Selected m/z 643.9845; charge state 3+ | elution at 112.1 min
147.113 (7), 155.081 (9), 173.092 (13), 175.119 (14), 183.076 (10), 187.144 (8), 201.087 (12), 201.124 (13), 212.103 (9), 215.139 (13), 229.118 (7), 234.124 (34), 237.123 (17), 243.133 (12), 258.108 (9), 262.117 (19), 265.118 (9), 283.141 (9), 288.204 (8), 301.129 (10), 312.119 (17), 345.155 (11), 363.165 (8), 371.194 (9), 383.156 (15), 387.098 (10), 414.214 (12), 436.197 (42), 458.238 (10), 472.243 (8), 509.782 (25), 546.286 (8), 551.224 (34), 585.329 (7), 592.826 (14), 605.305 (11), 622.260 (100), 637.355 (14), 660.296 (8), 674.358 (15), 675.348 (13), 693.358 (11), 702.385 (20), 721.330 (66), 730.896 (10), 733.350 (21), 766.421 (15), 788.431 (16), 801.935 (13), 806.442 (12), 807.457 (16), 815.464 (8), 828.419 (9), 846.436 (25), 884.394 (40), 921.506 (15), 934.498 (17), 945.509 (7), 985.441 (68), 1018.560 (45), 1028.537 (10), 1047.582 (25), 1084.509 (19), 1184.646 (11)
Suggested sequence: NFTLEQIVTYVADTC[+57.0215]R
Confidence: very strong, 99%
Molecular formula: C84H132N22O28S
Cleavages seen: 11 of 15
Organism: Homo sapiens
Residues whose order the peaks leave open: N1-F2, L4-Q6, T14-C15
Ions assigned:
622.260: y5
985.441: y8
721.330: y6
436.197: y3
884.394: y7
234.124: a2
551.224: y4
846.436: b7
733.350: b6
262.117: b2
1084.509: y9
237.123: int. TY-CO
175.119: y1
215.139: int. TL
201.124: int. VT
243.133: int. LE
345.155: b3-H2O
458.238: b4-H2O
1028.537: b9-H2O
371.194: int. LEQ
828.419: b7-H2O
258.108: int. EQ
265.118: int. TY
363.165: b3
472.243: int. TLEQ
187.144: int. TL-CO
945.509: b8

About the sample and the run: This sample is of Homo sapiens origin. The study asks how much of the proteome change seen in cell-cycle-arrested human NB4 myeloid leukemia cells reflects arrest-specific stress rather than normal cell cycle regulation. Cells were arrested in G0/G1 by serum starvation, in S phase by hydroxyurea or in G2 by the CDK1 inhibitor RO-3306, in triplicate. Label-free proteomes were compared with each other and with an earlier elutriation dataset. Conditions of this sample: strain: NB4; material: cells; medium: RPMI-1640; method: label-free nanoLC-MS/MS, Q Exactive, Top10 HCD. Proteins were cut into peptides with trypsin. Fragmentation by HCD.